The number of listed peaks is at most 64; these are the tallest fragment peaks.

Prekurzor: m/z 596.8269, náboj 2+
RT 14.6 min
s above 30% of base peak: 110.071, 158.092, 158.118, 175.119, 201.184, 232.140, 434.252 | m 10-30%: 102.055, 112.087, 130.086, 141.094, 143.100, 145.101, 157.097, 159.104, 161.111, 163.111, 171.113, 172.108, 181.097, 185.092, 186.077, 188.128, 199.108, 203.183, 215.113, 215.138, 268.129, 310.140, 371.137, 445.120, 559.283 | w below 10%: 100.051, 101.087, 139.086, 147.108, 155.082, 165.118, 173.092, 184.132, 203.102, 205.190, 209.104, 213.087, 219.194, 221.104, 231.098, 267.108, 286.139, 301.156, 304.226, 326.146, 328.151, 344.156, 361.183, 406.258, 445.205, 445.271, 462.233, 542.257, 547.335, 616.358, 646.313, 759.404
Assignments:
- 175.119: y1 +R
- 232.140: y2 +G
- 361.183: y3 +E
- 462.233: y4 +T
- 559.283: y5 +P
- 646.313: y6 +S
- 759.404: y7 +L
- 434.252: b1 +(+304.21)-E
- 547.335: b2 +L
- 158.092: y1-NH3
- 215.113: y2-NH3
- 344.156: y3-NH3
- 445.205: y4-NH3
- 542.257: y5-NH3
- 616.358: b3-H2O
- 406.258: a1
- 268.129: SPT-H2O internal
- 286.139: SPT internal
- 310.140: PTE-H2O internal
- 328.151: PTE internal
- 102.055: Imm-E
- 112.087: Imm-R-NH3
Putative peptide: (+304.21)-ELSPTEGR - firm
Calculated monoisotopic mass: 1191.6402 Da

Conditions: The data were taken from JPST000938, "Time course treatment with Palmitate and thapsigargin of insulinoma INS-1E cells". The material is from Rattus rattus. The sample: material: INS-1E insulinoma cells; strain: INS-1E. Peptides were produced with trypsin as the protease. Run on LTQ Orbitrap Velos, fragmented with HCD.